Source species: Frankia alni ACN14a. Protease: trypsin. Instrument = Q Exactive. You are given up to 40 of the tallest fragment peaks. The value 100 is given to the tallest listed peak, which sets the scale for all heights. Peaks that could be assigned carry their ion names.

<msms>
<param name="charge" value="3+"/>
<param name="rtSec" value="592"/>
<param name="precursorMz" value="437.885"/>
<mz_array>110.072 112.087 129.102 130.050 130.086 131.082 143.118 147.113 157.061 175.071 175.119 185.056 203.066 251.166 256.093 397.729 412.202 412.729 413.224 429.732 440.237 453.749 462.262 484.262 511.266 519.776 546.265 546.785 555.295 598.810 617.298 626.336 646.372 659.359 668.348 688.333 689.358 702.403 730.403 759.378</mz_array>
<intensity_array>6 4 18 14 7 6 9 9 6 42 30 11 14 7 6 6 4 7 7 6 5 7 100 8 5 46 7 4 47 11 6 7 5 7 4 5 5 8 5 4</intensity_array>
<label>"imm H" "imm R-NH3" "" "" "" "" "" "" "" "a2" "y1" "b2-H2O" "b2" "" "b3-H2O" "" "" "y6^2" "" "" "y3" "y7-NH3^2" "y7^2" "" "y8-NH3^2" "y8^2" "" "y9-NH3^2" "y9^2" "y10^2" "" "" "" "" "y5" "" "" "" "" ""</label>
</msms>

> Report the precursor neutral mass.
1310.633 Da, which is the difference m/z − 1.00728 multiplied by 3.

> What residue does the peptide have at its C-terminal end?
Arginine, R.

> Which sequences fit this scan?
* DSADVRVEQHR | 99%

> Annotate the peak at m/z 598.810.
For m/z 598.810, the assignment is y10^2: the last 10 residues (SADVRVEQHR), charge 2+.

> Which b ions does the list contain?
b2.

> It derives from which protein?
SnoaL-like domain-containing protein (FRAAL4464, Q0RHC3), residues 32 to 42.

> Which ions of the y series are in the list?
y1, y3, y5, y6, y7, y8, y9 and y10.